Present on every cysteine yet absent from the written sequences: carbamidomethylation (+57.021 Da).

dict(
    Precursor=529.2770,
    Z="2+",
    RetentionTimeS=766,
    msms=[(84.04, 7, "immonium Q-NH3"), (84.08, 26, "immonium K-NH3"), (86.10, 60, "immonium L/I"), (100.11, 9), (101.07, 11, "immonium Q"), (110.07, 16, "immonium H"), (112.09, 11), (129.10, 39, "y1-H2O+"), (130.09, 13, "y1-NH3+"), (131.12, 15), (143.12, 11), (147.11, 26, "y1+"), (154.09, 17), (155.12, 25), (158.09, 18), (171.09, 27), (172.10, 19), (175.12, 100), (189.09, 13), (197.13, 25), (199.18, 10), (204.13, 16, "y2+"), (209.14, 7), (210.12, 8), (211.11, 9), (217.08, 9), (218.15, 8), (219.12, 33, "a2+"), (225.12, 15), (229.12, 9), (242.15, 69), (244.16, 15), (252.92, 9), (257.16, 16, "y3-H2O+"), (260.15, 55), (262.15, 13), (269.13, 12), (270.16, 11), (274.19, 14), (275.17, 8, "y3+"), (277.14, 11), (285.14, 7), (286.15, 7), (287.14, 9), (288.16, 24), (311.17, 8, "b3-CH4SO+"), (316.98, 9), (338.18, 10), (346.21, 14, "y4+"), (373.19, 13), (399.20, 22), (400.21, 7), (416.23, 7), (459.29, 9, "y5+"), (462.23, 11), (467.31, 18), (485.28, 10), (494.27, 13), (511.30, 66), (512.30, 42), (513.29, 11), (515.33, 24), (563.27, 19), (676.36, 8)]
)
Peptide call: M[Oxidation]VQSHLAAGK - 99%
Mods: oxidation on M1
Elemental formula: C44H76N14O14S
Calculated mass: 1056.5386 Da
Error: +0.8 ppm
Bond coverage: 5 of 9
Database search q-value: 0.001
Protein: Synaptotagmin-7 (Syt7, A0A498WGM0)
Measured neutral mass: 1056.539 Da
Order not fixed by the main ion series: M1-H5

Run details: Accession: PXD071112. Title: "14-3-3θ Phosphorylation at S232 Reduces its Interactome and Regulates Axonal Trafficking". The analysed material came from Mus musculus. Experimental condition: material: cerebral cortex; genotype: Cre control; sex: male; time: 3 months of age; extract: anti-14-3-3θ immunoprecipitation. The digesting enzyme was trypsin. For these measurements the instrument was LTQ Orbitrap Velos and fragmentation was done by HCD.